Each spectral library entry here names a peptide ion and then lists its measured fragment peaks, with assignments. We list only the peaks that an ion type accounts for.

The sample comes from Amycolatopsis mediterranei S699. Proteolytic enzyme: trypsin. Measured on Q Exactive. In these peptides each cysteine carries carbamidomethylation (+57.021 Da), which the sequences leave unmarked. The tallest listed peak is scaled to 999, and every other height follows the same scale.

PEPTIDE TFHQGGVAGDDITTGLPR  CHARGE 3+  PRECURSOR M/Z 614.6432
    129.066 : 48 = internal-AG
    143.117 : 19 = internal-VA-CO
    158.092 : 19 = y1-NH3
    171.113 : 21 = internal-VA
    173.056 : 67 = internal-GD
    175.120 : 105 = y1
    185.092 : 57 = internal-TT-H2O
    201.123 : 133 = internal-DI-CO
    203.103 : 55 = internal-TT
    214.121 : 15 = internal-GGV
    215.138 : 42 = internal-IT
    221.128 : 44 = a2
    229.118 : 25 = internal-DI
    231.061 : 18 = internal-DD
    244.092 : 79 = internal-AGD
    255.144 : 238 = y2-NH3
    266.124 : 67 = internal-HQ
    272.171 : 250 = y2
    288.082 : 125 = internal-GDD
    313.684 : 16 = y6-H2O++
    322.691 : 18 = y6++
    359.119 : 143 = internal-AGDD
    368.170 : 19 = b3-H2O
    385.256 : 81 = y3
    386.183 : 125 = b3
    442.277 : 538 = y4
    514.239 : 94 = b4
    543.324 : 536 = y5
    571.263 : 18 = b5
    626.356 : 16 = y6-H2O
    628.280 : 79 = b6
    644.372 : 999 = y6
    727.351 : 190 = b7
    757.457 : 90 = y7
    798.388 : 104 = b8
    855.406 : 19 = b9
    856.407 : 20 = b9 iso1
    872.479 : 49 = y8
    970.432 : 27 = b10
    1044.532 : 22 = y10
    1068.424 : 16 = b11-NH3
    1085.466 : 203 = b11
Est. probability: 0.99

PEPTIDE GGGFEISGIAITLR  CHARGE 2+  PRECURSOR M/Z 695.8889
    120.081 : 940 = imm. F
    172.072 : 72 = b3
    175.119 : 213 = y1
    288.202 : 39 = y2
    291.144 : 383 = a4
    319.138 : 114 = b4
    329.180 : 46 = internal-SGIA
    334.138 : 141 = internal-GFE
    389.248 : 200 = y3
    420.185 : 131 = a5
    430.170 : 51 = b5-H2O
    448.179 : 218 = b5
    502.331 : 40 = y4
    573.367 : 224 = y5
    686.451 : 64 = y6
    743.470 : 386 = y7
    830.506 : 999 = y8
    943.595 : 385 = y9
    1055.617 : 49 = y10-NH3
    1072.624 : 146 = y10
Est. probability: 0.99

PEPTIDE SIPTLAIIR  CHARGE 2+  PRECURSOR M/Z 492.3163
    70.066 : 963 = imm. P
    86.097 : 276 = imm. L/I
    171.112 : 220 = internal-PT-CO
    173.128 : 999 = a2
    175.119 : 108 = y1
    181.096 : 88 = internal-PT-H2O
    199.107 : 241 = internal-PT
    201.123 : 152 = b2
    215.137 : 17 = internal-TL
    288.201 : 53 = y2
    294.179 : 86 = internal-IPT-H2O
    312.191 : 30 = internal-IPT
    383.228 : 28 = internal-PTLA
    392.257 : 553 = y7++
    401.283 : 59 = y3
    472.323 : 280 = y4
    496.310 : 33 = internal-PTLAI
    585.407 : 546 = y5
    686.454 : 488 = y6
    766.479 : 21 = y7-NH3
    783.506 : 706 = y7
Est. probability: 0.99

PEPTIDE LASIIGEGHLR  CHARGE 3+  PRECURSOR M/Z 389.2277
    86.097 : 999 = imm. L/I
    102.055 : 13 = imm. E
    110.071 : 21 = imm. H
    143.118 : 19 = internal-IG-CO
    157.133 : 251 = a2
    159.076 : 25 = internal-AS
    171.113 : 25 = internal-IG
    173.128 : 310 = internal-SI-CO
    175.119 : 87 = y1
    183.113 : 12 = internal-SI-H2O
    185.128 : 125 = b2
    187.071 : 12 = internal-GE
    201.123 : 113 = internal-SI
    213.134 : 12 = y3++
    241.645 : 16 = y4++
    254.149 : 112 = b3-H2O
    272.160 : 44 = b3
    288.202 : 32 = y2
    297.162 : 14 = y5-H2O++
    300.155 : 11 = internal-IGE
    306.167 : 10 = y5++
    334.676 : 67 = y6++
    381.152 : 10 = internal-GEGH
    391.219 : 93 = y7++
    425.261 : 22 = y3
    482.282 : 141 = y4
    611.324 : 64 = y5
    650.334 : 15 = y6-H2O
    651.325 : 25 = y6-NH3
    668.346 : 503 = y6
    764.409 : 16 = y7-NH3
    781.431 : 327 = y7
Est. probability: 0.99

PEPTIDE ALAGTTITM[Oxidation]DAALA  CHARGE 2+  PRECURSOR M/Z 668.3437
    157.133 : 930 = a2
    159.076 : 38 = internal-GT
    185.128 : 863 = b2
    203.138 : 999 = y2
    215.139 : 52 = internal-TI
    230.113 : 71 = internal-AGT
    256.164 : 162 = b3
    258.107 : 45 = internal-DAA
    263.069 : 134 = internal-M[Oxidation]D
    313.186 : 37 = b4
    334.108 : 52 = internal-M[Oxidation]DA
    364.118 : 253 = internal-TM[Oxidation]D
    405.144 : 51 = internal-M[Oxidation]DAA
    414.232 : 126 = b5
    435.153 : 168 = internal-TM[Oxidation]DA
    497.267 : 191 = b6-H2O
    515.280 : 125 = b6
    600.368 : 42 = a7
    610.351 : 198 = b7-H2O
    628.366 : 58 = b7
    690.303 : 65 = y7-H2O
    973.467 : 115 = b10-H2O
    991.478 : 439 = b10
    1044.495 : 138 = b11-H2O
    1062.500 : 143 = b11
    1115.526 : 155 = b12-H2O
    1133.541 : 57 = b12
Est. probability: 0.99